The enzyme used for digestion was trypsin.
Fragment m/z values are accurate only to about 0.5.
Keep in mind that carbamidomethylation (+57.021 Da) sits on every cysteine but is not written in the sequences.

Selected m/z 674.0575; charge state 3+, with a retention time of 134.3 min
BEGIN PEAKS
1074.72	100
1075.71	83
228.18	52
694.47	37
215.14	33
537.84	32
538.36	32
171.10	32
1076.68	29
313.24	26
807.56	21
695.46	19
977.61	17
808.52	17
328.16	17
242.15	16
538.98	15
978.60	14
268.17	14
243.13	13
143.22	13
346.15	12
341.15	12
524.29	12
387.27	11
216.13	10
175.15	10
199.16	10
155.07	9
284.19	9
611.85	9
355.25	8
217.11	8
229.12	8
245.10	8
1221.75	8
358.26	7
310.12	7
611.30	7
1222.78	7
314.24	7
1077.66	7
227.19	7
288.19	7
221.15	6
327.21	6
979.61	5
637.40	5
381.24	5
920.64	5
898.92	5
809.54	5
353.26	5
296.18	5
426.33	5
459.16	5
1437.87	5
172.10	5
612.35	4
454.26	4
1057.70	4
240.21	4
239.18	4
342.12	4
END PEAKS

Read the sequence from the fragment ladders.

Converting the precursor at m/z 674.0575 (3+) to neutral mass gives 2019.151 Da.

The y-ion series, read from the C-terminus, with a start of 19.018 (water plus a proton):
y1 175.15: +156.13 = R
y2 288.19: +113.04 = L/I
y3 387.27: +99.08 = V
y4 524.29: +137.02 = H
y5 637.40: +113.11 = L/I
y6 694.47: +57.07 = G
y7 807.56: +113.09 = L/I
y8 920.64: +113.08 = L/I
y9 977.61: +56.97 = G
y10 1074.72: +97.11 = P
y11 1221.75: +147.03 = F
y13 1437.87: +216.12 = a gap (could be D + T, or E + S, in either order)
Delta mass, final y ion to intact peptide (MH+): 582.29 = an open gap

b fragments, read from the N-terminus, starting with one proton (1.007):
b2 171.10: +170.09 = a gap (could be A + V, or G + L/I, in either order)
b3 228.18: +57.08 = G
b4 341.15: +112.97 = L/I
b5 454.26: +113.11 = L/I

b 454.26 plus y 1437.87 differs from the neutral mass plus two protons by 129.04 = E

From these steps alone: [170.09]GLLE[216.12]FPGLLGLHVLR. I and L are not distinguished.

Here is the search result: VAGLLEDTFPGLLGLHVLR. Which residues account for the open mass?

VA accounts for the 170.09 gap (calc. 170.106).
DT accounts for the 216.12 gap (calc. 216.075).
The peptide's calculated mass is 2019.152 Da.

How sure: 0.99
Assigned peaks: y10 at 1074.72, y10+i at 1075.71, b3 at 228.18, y6 at 694.47, y10(2+) at 537.84, b2 at 171.10, a4 at 313.24, y7 at 807.56, y6+i at 695.46, y9 at 977.61, a2 at 143.22, b4 at 341.15, y4 at 524.29, y3 at 387.27, y1 at 175.15, y11(2+) at 611.85, y11 at 1221.75, y11+i at 1222.78, y2 at 288.19, y5 at 637.40, y8 at 920.64, a5 at 426.33, y13 at 1437.87, b5 at 454.26, y10-NH3 at 1057.70